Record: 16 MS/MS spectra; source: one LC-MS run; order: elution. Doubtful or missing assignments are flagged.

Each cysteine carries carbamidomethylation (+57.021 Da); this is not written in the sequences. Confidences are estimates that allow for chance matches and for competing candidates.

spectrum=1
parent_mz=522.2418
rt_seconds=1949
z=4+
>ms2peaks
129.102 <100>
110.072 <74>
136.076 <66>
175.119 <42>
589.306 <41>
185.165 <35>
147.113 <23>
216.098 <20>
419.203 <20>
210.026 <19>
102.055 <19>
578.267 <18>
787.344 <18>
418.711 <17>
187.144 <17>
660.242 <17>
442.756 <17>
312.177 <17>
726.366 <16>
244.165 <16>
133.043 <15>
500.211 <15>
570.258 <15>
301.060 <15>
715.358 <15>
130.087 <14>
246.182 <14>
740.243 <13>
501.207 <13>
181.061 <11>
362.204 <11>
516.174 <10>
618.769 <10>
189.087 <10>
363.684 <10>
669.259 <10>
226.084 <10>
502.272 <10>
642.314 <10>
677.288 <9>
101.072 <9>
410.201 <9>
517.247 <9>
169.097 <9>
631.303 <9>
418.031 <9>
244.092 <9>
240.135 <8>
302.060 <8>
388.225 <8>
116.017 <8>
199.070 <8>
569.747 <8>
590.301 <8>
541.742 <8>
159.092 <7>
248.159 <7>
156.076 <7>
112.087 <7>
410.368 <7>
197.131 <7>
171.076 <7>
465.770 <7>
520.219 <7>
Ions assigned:
| m/z | ion |
|---|---|
| 175.12 | y1 +R |
| 388.23 | y3 +NV |
| 502.27 | y4 +N |
| 589.31 | y5 +S |
| 726.37 | y6 +H |
| 363.68 | y6++ |
| 578.27 | y9++ +WDQ |
| 642.31 | y10++ +K |
| 244.09 | b2 +NE |
| 418.71 | y7-H2O++ |
| 419.20 | y7-NH3++ |
| 569.75 | y9-NH3++ |
| 226.08 | b2-H2O |
| 216.10 | a2 |
| 101.07 | immonium Q |
| 102.06 | immonium E |
| 110.07 | immonium H |
| 112.09 | immonium R-NH3 |
| 159.09 | immonium W |
Peptide call: NETDNQTKWDQHSNNVR
Confidence: 90%
Matched intensity: 34%
Bond coverage: 8 of 16
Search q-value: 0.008
From protein: Tektin (DPMN_082894, A0A9D3Y8C2)
Location: 46-62

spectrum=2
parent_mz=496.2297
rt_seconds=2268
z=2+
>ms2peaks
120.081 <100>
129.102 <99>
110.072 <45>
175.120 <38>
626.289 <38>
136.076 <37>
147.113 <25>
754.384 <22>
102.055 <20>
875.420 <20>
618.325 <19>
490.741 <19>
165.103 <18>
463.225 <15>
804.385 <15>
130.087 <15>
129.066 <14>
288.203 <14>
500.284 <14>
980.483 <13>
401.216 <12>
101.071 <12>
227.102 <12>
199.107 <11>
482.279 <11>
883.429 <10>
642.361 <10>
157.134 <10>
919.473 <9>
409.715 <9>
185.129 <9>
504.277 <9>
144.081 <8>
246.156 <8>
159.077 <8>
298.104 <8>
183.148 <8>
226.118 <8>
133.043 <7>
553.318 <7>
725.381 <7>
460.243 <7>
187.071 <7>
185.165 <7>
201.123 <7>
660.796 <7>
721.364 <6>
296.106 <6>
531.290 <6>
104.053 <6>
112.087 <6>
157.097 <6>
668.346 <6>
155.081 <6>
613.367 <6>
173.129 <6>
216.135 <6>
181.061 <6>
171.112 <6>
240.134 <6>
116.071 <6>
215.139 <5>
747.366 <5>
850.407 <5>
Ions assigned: -
Peptide call: none found

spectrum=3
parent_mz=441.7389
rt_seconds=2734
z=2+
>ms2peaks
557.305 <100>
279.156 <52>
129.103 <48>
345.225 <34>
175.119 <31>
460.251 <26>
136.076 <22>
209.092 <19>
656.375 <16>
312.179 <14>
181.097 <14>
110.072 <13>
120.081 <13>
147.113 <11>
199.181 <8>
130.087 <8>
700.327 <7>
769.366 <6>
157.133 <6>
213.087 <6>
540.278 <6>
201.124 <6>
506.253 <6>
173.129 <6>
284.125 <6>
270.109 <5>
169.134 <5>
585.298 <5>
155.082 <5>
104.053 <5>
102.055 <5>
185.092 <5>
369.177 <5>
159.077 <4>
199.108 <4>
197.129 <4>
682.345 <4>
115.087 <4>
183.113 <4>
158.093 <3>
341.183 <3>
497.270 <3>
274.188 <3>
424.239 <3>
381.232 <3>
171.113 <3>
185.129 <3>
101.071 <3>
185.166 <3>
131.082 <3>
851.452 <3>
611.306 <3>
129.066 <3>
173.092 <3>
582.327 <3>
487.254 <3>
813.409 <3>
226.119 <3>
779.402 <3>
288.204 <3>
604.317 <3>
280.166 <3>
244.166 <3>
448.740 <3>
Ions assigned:
| m/z | ion |
|---|---|
| 175.12 | y1 +R |
| 274.19 | y2 +V |
| 345.23 | y3 +A |
| 460.25 | y4 +D |
| 557.31 | y5 +P |
| 279.16 | y5++ |
| 656.38 | y6 +V |
| 158.09 | y1-NH3 |
| 540.28 | y5-NH3 |
| 209.09 | b2-H2O |
| 102.06 | a1 |
| 199.11 | a2 |
| 169.13 | internal-PV-CO |
| 171.11 | internal-AV |
| 185.09 | internal-PD-CO |
| 197.13 | internal-PV |
| 213.09 | internal-PD |
| 284.13 | internal-PDA |
Peptide call: EPVPDAVR
Confidence: 98%
Matched intensity: 53%
Bond coverage: 6 of 7
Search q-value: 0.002
From protein: Uncharacterized protein (DPMN_139757, A0A9D4G9K4)
Location: 106-113

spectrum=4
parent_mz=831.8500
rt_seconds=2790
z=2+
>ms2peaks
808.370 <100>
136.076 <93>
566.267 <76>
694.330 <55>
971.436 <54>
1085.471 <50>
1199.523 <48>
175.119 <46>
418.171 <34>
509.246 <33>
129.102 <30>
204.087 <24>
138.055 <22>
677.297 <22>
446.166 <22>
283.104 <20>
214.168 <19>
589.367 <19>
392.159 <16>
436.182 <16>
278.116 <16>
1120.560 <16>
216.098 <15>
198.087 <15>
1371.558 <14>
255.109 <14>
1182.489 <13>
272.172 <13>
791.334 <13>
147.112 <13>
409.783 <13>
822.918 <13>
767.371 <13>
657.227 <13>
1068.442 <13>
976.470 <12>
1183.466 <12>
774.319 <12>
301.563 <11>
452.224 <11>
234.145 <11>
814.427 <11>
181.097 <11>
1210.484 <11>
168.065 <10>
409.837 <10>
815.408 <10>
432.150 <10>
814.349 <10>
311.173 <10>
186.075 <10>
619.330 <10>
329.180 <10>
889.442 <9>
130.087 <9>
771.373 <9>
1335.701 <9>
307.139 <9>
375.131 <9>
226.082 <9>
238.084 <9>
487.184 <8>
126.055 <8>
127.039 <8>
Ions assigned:
| m/z | ion |
|---|---|
| 175.12 | y1 +R |
| 452.22 | y4 +GGY |
| 509.25 | y5 +G |
| 566.27 | y6 +G |
| 694.33 | y7 +Q |
| 808.37 | y8 +N |
| 971.44 | y9 +Y |
| 1085.47 | y10 +N |
| 1199.52 | y11 +N |
| 677.30 | y7-NH3 |
| 791.33 | y8-NH3 |
| 1068.44 | y10-NH3 |
| 1182.49 | y11-NH3 |
| 226.08 | b3-H2O |
| 283.10 | b4-H2O |
| 446.17 | b5-H2O |
| 216.10 | a3 |
| 278.12 | internal-YN |
| 392.16 | internal-YNN |
| 136.08 | immonium Y |
Peptide call: EGGGYNNYNQGGGGYR
Confidence: 99%
Matched intensity: 56%
Bond coverage: 9 of 15
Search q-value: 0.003
From protein: RNA helicase (DPMN_135998, A0A9D4JDD9)
Location: 63-78

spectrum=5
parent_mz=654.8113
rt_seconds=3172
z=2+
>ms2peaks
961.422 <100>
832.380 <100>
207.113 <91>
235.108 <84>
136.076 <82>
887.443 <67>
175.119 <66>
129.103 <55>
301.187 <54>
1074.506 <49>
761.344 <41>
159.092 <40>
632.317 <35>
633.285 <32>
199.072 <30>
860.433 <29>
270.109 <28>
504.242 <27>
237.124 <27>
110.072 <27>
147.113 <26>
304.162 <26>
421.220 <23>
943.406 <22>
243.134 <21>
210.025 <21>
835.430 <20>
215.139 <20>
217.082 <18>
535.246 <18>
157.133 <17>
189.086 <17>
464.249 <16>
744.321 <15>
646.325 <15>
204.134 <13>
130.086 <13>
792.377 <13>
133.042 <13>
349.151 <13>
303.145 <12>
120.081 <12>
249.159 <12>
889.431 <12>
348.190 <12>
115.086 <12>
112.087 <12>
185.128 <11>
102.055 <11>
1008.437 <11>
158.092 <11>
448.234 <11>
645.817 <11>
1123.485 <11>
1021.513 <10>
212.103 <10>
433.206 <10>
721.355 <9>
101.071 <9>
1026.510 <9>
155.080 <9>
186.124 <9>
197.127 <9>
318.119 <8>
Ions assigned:
| m/z | ion |
|---|---|
| 175.12 | y1 +R |
| 304.16 | y2 +E |
| 433.21 | y3 +E |
| 504.24 | y4 +A |
| 633.29 | y5 +E |
| 761.34 | y6 +Q |
| 832.38 | y7 +A |
| 961.42 | y8 +E |
| 1074.51 | y9 +I |
| 235.11 | b2 +AY |
| 348.19 | b3 +I |
| 158.09 | y1-NH3 |
| 744.32 | y6-NH3 |
| 943.41 | y8-H2O |
| 207.11 | a2 |
| 215.14 | internal-IE-CO |
| 243.13 | internal-IE |
| 101.07 | immonium Q |
| 102.06 | immonium E |
| 112.09 | immonium R-NH3 |
| 136.08 | immonium Y |
Peptide call: AYIEAQEAEER
Confidence: 90%
Matched intensity: 50%
Bond coverage: 9 of 10
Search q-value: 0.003
From protein: Cilia- and flagella-associated protein 58 central coiled coil domain-containing protein (DPMN_067415, A0A9D3YX86)
Location: 576-586
Further peaks fit a co-eluting peptide: TYRPNVELCR/2 at m/z 654.33, with b3 421.22, y3 448.23, b5 632.32, b7 860.43, y7 887.44

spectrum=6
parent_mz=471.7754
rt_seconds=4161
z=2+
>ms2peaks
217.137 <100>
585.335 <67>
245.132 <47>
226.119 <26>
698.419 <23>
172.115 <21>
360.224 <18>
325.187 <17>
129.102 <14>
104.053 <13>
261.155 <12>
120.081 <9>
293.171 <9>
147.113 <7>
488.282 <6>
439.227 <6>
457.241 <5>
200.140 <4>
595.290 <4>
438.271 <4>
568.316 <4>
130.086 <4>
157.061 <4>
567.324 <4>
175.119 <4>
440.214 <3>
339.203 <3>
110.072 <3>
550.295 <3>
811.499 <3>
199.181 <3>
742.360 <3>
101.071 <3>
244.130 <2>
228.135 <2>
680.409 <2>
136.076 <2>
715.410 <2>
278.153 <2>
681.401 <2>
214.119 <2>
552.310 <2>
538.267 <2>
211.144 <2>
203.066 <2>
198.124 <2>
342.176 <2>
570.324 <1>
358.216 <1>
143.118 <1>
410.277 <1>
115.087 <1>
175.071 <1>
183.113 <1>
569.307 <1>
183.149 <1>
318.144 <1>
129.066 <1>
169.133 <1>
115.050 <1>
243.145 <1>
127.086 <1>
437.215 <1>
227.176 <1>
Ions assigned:
| m/z | ion |
|---|---|
| 147.11 | y1 +K |
| 261.16 | y2 +N |
| 360.22 | y3 +V |
| 488.28 | y4 +Q |
| 585.34 | y5 +P |
| 293.17 | y5++ |
| 698.42 | y6 +I |
| 811.50 | y7 +I |
| 245.13 | b2 +MI |
| 358.22 | b3 +I |
| 129.10 | y1-H2O |
| 130.09 | y1-NH3 |
| 243.15 | y2-H2O |
| 244.13 | y2-NH3 |
| 217.14 | a2 |
| 183.15 | internal-IP-CO |
| 198.12 | internal-PQ-CO |
| 199.18 | internal-II-CO |
| 200.14 | internal-QV-CO |
| 211.14 | internal-IP |
| 214.12 | internal-VN |
| 226.12 | internal-PQ |
| 227.18 | internal-II |
| 228.14 | internal-QV |
| 325.19 | internal-PQV |
| 339.20 | internal-IPQ |
| 342.18 | internal-QVN |
| 438.27 | internal-IPQV |
| 439.23 | internal-PQVN |
| 101.07 | immonium Q |
| 104.05 | immonium M |
Peptide call: MIIPQVNK
Confidence: 99%
Matched intensity: 80%
Bond coverage: 7 of 7
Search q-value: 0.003

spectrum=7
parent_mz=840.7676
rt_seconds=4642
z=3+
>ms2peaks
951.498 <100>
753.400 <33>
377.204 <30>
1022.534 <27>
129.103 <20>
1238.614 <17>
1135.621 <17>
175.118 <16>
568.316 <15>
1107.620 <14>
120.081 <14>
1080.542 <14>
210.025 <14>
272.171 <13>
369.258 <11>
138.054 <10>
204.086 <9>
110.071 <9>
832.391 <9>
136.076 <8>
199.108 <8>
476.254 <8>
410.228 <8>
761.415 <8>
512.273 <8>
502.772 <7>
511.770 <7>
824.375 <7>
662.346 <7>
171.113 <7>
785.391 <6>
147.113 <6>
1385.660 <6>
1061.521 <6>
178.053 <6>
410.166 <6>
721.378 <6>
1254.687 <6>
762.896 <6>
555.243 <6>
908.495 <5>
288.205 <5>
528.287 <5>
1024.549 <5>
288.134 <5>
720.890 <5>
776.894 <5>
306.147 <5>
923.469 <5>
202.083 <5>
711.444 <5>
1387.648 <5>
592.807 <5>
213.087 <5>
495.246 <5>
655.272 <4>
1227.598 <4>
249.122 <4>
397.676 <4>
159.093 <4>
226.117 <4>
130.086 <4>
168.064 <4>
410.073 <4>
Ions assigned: -
Peptide call: no peptide assigned

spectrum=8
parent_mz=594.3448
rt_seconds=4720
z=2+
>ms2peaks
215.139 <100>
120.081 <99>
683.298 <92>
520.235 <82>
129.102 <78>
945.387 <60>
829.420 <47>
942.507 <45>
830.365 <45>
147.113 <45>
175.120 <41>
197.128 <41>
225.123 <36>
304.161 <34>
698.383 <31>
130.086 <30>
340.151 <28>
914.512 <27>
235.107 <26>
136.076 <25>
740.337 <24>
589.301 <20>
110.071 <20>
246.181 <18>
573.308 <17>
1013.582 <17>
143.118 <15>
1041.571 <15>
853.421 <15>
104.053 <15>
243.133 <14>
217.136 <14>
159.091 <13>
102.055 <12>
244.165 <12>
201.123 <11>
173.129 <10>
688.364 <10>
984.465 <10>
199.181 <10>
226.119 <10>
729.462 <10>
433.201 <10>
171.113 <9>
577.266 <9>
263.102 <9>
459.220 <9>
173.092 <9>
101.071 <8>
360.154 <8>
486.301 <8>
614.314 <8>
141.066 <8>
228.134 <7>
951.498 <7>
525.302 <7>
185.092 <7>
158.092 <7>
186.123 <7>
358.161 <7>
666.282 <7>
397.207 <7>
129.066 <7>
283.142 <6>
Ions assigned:
| m/z | ion |
|---|---|
| 147.11 | y1 +K |
| 246.18 | y2 +V |
| 698.38 | b6 |
| 829.42 | b7 +M |
| 942.51 | b8 +L |
| 1041.57 | b9 +V |
| 129.10 | y1-H2O |
| 130.09 | y1-NH3 |
| 914.51 | a8 |
| 1013.58 | a9 |
| 102.06 | immonium E |
| 104.05 | immonium M |
Peptide call: LRGIEEMLVK
Confidence: 75%

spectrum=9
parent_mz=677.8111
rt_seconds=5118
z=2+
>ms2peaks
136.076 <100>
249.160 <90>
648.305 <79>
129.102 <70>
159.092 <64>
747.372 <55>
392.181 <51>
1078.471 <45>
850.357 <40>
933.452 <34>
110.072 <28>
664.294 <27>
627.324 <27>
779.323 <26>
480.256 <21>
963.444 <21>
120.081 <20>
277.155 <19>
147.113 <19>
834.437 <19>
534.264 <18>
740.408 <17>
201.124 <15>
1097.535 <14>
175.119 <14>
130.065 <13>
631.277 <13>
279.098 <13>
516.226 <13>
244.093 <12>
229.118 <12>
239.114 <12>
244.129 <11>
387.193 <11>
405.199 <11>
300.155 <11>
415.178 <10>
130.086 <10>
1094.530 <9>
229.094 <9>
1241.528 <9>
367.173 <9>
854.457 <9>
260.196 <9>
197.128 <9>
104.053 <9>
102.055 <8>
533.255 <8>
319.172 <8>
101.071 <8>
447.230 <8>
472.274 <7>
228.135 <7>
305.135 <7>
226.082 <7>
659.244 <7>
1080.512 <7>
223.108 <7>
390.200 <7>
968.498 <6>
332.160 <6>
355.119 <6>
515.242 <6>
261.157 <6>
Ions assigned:
| m/z | ion |
|---|---|
| 175.12 | y1 +R |
| 319.17 | y3 +SG |
| 648.31 | y6 +EEA |
| 747.37 | y7 +V |
| 963.44 | y9 +SE |
| 229.12 | b2 +DI |
| 392.18 | b3 +Y |
| 631.28 | y6-NH3 |
| 201.12 | a2 |
| 102.06 | immonium E |
| 136.08 | immonium Y |
Peptide call: DIYSEVEEASGR
Confidence: 65%

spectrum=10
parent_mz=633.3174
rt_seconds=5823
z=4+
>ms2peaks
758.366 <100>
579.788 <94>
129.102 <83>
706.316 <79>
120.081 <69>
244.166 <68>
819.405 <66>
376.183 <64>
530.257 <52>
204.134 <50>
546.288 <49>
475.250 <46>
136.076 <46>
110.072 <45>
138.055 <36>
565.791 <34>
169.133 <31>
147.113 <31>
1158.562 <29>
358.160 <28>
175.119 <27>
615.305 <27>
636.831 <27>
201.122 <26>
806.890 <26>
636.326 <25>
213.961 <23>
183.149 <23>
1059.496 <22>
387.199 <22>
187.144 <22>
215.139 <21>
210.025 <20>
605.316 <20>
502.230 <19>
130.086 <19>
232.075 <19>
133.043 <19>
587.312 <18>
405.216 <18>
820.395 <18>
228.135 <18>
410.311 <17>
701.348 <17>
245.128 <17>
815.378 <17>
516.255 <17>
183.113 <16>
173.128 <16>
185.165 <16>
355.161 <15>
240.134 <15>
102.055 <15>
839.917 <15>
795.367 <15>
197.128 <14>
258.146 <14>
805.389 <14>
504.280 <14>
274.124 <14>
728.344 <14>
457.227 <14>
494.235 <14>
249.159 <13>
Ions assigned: -
Peptide call: none found

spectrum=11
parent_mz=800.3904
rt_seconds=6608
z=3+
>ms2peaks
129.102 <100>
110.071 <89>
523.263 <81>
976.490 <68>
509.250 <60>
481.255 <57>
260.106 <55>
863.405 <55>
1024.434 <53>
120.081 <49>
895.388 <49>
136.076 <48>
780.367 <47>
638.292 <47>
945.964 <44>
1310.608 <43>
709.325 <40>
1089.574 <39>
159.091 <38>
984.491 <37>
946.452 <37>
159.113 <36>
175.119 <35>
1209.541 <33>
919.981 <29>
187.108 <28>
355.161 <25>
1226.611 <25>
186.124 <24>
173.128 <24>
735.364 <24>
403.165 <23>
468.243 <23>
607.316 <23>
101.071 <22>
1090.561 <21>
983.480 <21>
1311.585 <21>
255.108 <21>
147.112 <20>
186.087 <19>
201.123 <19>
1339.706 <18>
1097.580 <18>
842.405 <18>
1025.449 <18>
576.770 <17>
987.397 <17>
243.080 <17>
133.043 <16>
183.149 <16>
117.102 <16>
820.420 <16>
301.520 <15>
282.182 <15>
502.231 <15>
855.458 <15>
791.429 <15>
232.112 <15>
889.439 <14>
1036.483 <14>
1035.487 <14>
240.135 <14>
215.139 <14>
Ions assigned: -
Peptide call: unassigned

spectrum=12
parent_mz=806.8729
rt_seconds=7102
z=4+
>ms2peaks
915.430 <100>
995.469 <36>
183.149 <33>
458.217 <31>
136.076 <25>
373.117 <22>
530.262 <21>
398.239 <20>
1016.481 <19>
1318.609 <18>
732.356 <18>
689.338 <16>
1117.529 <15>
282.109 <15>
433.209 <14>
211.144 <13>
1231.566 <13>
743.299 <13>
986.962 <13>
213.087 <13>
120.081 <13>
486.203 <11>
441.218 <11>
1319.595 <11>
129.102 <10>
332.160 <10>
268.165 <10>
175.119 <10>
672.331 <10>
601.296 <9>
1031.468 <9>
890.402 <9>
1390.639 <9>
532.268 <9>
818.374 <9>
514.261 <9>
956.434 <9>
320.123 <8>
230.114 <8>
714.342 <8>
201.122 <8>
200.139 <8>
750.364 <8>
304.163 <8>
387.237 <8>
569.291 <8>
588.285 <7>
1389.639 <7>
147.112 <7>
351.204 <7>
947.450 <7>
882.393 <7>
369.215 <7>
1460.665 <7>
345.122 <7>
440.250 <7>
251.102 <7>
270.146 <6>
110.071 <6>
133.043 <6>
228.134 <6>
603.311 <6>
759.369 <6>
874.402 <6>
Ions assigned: -
Peptide call: no confident match

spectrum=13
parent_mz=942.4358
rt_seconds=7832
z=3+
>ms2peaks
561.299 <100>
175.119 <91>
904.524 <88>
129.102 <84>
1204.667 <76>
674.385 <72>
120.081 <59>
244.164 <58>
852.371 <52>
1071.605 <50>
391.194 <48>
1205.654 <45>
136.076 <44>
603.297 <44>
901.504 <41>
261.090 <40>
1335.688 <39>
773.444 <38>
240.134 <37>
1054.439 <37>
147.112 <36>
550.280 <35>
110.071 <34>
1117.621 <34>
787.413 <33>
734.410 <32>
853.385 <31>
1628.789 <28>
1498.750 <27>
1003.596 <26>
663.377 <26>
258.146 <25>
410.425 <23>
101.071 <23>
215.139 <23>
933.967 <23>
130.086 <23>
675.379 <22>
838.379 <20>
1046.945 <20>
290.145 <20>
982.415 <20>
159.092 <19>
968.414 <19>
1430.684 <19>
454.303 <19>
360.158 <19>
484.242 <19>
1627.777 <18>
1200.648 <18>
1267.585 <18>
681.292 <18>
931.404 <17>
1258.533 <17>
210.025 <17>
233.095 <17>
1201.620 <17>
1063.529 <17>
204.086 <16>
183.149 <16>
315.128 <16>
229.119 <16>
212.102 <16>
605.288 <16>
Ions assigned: -
Peptide call: none found

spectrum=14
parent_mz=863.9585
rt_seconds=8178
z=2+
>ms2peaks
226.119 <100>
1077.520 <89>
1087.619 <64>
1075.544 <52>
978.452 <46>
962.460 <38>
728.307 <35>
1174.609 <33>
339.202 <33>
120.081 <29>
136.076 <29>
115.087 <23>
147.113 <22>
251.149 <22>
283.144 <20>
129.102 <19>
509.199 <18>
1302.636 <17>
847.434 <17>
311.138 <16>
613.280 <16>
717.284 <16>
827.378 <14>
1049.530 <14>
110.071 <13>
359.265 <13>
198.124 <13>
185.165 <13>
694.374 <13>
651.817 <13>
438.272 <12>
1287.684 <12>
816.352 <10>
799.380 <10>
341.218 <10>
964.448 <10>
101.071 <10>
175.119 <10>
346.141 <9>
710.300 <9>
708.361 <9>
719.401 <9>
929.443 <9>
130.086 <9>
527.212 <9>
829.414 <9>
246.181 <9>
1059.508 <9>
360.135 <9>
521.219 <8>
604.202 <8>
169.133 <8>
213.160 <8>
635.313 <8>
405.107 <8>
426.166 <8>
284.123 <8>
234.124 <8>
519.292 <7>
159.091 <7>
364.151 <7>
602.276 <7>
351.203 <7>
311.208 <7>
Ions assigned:
| m/z | ion |
|---|---|
| 147.11 | y1 +K |
| 359.27 | y3 +VL |
| 519.29 | y4 +C |
| 719.40 | y6 +SL |
| 1087.62 | y10 |
| 311.14 | b2 +YF |
| 426.17 | b3 +D |
| 527.21 | b4 +T |
| 129.10 | y1-H2O |
| 130.09 | y1-NH3 |
| 509.20 | b4-H2O |
| 1077.52 | b10-H2O |
| 283.14 | a2 |
| 346.14 | internal-FDT-H2O |
| 364.15 | internal-FDT |
| 120.08 | immonium F |
| 136.08 | immonium Y |
Peptide call: YFDTIPVATSLCVLK
Confidence: 95%
Matched intensity: 33%
Bond coverage: 8 of 14
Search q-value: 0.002
From protein: Splicing factor 3B subunit 3 (DPMN_172961, A0A9D4IF30)
Location: 329-343
Further peaks fit a co-eluting peptide: LHPGETLDDVPQIVIDECAQLVK/3 at m/z 863.78, with y2 246.18, b2 251.15, b6 635.31, y7 847.43, y8 962.46, b9 978.45, y9 1075.54, y10 1174.61, b12 1302.64

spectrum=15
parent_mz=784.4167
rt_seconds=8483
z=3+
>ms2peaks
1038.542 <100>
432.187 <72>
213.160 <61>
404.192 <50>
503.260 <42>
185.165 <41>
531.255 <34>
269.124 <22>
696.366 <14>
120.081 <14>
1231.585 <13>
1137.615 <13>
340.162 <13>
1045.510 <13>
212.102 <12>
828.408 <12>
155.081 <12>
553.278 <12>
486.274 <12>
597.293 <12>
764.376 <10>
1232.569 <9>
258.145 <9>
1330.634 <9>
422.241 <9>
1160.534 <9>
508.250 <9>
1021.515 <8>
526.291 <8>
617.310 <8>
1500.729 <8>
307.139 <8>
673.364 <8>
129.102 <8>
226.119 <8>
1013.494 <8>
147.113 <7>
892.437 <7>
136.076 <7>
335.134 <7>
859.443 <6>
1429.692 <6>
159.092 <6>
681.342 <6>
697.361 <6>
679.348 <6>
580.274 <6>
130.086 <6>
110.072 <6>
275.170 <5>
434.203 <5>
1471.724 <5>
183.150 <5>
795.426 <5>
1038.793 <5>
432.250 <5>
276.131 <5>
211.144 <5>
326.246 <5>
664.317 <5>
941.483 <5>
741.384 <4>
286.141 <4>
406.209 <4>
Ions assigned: -
Peptide call: unidentified

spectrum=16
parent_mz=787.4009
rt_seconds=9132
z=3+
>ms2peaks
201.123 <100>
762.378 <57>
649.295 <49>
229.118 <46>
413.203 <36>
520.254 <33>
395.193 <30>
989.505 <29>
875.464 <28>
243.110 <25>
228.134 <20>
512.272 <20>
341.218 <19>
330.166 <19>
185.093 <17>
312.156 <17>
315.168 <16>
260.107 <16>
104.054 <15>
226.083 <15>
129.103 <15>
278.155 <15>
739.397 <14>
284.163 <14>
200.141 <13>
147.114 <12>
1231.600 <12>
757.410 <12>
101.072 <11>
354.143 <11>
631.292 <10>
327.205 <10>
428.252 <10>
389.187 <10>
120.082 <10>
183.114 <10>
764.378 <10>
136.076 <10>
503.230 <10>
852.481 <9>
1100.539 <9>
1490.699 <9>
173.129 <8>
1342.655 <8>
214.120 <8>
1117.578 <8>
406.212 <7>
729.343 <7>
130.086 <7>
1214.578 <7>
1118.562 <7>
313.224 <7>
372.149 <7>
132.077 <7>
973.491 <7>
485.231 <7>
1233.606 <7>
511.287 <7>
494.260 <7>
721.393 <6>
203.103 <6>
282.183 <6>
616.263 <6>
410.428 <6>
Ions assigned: -
Peptide call: no peptide assigned

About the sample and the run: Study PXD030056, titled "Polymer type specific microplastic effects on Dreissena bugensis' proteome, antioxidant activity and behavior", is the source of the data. Biological source: Dreissena rostriformis bugensis. Experimental condition: material: digestive gland. Enzyme used for proteolysis: trypsin. Instrument for these spectra: Q Exactive HF-X.